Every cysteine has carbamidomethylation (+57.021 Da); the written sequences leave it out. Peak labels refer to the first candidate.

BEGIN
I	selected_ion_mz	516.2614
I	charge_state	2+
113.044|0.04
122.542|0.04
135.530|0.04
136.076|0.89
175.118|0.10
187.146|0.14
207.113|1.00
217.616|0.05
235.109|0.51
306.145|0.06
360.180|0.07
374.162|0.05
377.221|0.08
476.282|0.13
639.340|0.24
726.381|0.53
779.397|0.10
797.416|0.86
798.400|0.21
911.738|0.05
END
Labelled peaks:
m/z 175.118: y_1
m/z 377.221: y_3
m/z 476.282: y_4
m/z 639.340: y_5
m/z 726.381: y_6
m/z 797.416: y_7
m/z 235.109: b_2
m/z 306.145: b_3
m/z 779.397: y_7-H2O
m/z 207.113: a_2
m/z 136.076: immonium Y
Rank 1: AYASYVTTR
How sure: confident, 99%
PTMs: none; Formula: C46H70N12O15; Share of listed intensity explained: 87%; Cleavages seen: 6 of 8; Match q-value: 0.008; Taxon: Pseudomonas aeruginosa; Neutral mass: 1030.508 Da

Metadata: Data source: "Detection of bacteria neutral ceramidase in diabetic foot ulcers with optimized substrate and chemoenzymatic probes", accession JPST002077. Sample: Pseudomonas aeruginosa PAO1. Experimental condition: strain: PAO1. Proteins were subjected to digestion with trypsin.